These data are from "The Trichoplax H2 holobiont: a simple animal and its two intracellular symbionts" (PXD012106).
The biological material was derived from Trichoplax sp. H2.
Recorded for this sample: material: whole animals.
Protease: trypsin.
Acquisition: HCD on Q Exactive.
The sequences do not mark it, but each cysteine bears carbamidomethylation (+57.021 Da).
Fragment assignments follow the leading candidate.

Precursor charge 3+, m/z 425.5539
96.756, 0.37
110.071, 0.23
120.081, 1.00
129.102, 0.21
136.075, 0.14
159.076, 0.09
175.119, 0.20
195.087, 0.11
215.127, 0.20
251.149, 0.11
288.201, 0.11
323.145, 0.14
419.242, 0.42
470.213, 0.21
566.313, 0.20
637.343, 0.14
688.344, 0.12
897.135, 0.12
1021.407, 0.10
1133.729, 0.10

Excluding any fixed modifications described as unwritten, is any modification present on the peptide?
None to report.

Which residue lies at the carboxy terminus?
Arginine (R)

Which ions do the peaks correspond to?
175.119 y1 +R | 288.201 y2 +I | 419.242 y3 +M | 566.313 y4 +F | 637.343 y5 +A | 195.087 b2 +GH | 323.145 b3 +Q | 470.213 b4 +F | 110.071 imm. H | 120.081 imm. F

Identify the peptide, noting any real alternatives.
GHQFPAAFMIR
ID confidence: 99%
Could also be: none found

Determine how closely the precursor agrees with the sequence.
A theoretical m/z of 425.5536 puts the error at +0.7 ppm.

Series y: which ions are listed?
y1, y2, y3, y4 and y5.